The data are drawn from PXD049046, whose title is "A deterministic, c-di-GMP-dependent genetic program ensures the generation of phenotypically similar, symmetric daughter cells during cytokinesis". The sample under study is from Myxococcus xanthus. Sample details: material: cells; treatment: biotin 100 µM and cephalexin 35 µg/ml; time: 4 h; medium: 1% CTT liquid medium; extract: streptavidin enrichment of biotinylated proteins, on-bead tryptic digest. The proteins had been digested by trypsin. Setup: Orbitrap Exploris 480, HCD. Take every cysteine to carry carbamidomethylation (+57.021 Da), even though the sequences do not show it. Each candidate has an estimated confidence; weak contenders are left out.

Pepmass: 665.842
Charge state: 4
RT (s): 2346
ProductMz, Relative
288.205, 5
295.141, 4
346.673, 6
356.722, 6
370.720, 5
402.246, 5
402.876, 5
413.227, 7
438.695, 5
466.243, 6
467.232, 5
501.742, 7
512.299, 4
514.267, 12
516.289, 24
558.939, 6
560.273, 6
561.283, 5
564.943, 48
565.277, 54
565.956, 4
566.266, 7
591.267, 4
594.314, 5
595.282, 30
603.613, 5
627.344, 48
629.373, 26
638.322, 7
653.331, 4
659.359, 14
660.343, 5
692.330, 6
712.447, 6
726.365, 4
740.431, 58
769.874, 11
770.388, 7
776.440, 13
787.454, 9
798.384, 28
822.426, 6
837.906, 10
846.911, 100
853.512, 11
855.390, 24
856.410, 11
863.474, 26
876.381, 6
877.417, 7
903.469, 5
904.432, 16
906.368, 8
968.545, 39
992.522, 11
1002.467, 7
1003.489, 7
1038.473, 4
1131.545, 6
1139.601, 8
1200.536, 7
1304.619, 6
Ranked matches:
1. ERIDLLLDPGSFCELDKFVTHR - 0.99
Mods: only the fixed ones | Calculated mass: 2659.3428 Da | Matched intensity: 58% | Bonds covered: 14 of 21 | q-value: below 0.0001
Labelled peaks:
370.720: b6 2+
413.227: y3
512.299: y4
514.267: b4
564.943: y14 3+
565.277: y14 3+ isotope
627.344: b5
659.359: y5
726.365: y11 2+
740.431: b6
769.874: y12 2+
787.454: y6
798.384: y13 2+
837.906: y14-H2O 2+
846.911: y14 2+
853.512: b7
904.432: y15 2+
968.545: b8
1131.545: y19 2+
1304.619: y10
Further peaks fit a co-eluting peptide: THNLEPYFESFINNLR [z=3] - y2 288.205, y3 402.246, b4 466.243, y4 516.289, b5 595.282, y5 629.373, y6 776.440, y7 863.474, b8 1002.467